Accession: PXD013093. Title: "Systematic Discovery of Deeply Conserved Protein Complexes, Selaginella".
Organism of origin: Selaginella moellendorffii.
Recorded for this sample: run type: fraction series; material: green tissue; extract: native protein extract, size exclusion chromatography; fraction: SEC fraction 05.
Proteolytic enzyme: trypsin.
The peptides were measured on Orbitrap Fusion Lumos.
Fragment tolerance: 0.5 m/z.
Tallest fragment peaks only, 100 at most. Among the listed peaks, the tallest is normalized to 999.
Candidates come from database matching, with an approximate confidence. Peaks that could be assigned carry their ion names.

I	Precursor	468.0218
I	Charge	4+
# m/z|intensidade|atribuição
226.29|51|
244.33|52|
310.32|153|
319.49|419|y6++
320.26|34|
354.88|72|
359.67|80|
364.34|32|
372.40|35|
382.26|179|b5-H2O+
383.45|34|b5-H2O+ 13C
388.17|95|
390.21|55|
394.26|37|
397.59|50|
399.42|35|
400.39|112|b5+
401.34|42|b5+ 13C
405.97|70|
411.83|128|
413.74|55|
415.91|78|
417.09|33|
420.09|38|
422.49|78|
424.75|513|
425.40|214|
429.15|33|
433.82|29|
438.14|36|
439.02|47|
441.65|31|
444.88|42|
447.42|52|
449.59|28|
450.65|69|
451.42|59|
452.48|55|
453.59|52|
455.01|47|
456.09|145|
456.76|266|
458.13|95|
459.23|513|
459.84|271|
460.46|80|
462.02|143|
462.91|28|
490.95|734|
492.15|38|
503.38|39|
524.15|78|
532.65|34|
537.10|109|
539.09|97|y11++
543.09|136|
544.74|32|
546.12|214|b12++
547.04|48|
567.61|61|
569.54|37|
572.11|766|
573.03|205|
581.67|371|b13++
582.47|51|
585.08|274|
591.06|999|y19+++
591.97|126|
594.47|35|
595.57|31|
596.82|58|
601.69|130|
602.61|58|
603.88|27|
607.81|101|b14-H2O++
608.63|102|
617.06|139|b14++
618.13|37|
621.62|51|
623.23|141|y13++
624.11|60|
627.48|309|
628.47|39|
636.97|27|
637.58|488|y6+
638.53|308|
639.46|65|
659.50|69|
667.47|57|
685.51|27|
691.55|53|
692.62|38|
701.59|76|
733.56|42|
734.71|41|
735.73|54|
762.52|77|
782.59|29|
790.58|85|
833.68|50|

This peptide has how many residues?
Number of residues: 20.

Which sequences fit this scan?
VGSGVPKPAPAEAAPAPKPK
Confidence in the match: very strong, 99%